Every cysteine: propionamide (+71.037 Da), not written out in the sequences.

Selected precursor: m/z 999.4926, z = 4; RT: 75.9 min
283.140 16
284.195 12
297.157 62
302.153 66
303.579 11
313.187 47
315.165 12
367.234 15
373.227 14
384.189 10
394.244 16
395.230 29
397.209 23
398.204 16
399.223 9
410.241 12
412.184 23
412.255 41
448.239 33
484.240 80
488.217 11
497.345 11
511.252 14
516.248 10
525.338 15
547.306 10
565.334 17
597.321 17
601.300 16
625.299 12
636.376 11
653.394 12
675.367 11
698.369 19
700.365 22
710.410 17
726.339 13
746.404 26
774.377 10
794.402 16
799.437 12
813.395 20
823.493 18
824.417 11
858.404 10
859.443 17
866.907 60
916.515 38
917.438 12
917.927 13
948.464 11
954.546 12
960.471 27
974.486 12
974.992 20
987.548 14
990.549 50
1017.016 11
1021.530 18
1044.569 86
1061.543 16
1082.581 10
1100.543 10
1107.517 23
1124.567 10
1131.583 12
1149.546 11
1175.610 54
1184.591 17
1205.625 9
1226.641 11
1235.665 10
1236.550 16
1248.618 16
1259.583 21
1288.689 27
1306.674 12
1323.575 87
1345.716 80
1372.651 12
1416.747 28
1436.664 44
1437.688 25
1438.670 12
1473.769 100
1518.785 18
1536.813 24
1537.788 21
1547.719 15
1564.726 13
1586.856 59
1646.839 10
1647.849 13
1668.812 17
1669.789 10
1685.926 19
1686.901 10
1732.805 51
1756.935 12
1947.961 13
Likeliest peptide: VMAVDALVTSHPLTTPANEVNTPAQISEM(+15.99)FDTISYSK with an M+1 precursor 80%; or VMAVDALVTSHPLTTPADEVNTPAQISEM(+15.99)FDTISYSK 10%
More than one sequence is compatible with the scan.
Peak assignments (best match):
* 397.21 = y3+
* 484.24 = y4+
* 597.32 = y5+
* 698.37 = y6+
* 813.40 = y7+
* 960.47 = y8+
* 1107.52 = y9+
* 1236.55 = y10+
* 1323.58 = y11+
* 1436.66 = y12+
* 1564.73 = y13+
* 1732.81 = y15+
* 866.91 = y15++
* 917.44 = y16++
* 1547.72 = y28++
* 302.15 = b3+
* 516.25 = b5+
* 700.37 = b7+
* 799.44 = b8+
* 1124.57 = b11+
* 1536.81 = b15+
* 1947.96 = b19+
* 974.49 = b19++
* 1131.58 = b22++
* 398.20 = y7-H2O++
* 1259.58 = y11-CH4SO+
* 1668.81 = y15-CH4SO+
* 858.40 = y15-NH3++
* 1518.79 = b15-H2O+
* 1686.90 = b17-H2O+
* 283.14 = PAN internal
* 284.20 = ALV internal
* 297.16 = PAQ internal
* 315.17 = VNT internal
* 384.19 = TPAN internal
* 399.22 = VDAL internal
* 410.24 = PAQI internal
* 412.18 = PANE internal
* 511.25 = PANEV internal
* 974.99 = b19++ iso1
Likely interfering peptide: QLAVLGAGLMGAGIAQVSVDK (2+), giving b3+ 313.19, b4+ 412.26, y4+ 448.24, b5+ 525.34, y5+ 547.31, b7+ 653.39, y6+ 675.37, y7+ 746.40, b10+ 954.55, y10+ 987.55, y11+ 1044.57, y12+ 1175.61, y13+ 1288.69, y14+ 1345.72, y15+ 1416.75, y16+ 1473.77, y17+ 1586.86, y18+ 1685.93

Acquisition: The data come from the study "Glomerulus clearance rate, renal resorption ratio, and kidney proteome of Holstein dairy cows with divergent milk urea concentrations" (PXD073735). Sample organism: Bos taurus. Recorded for this sample: strain: German Holstein; material: kidney cortex and medulla; medium: total mixed ration, 15% crude protein. For digestion, trypsin was used. The spectra were recorded on Q Exactive HF.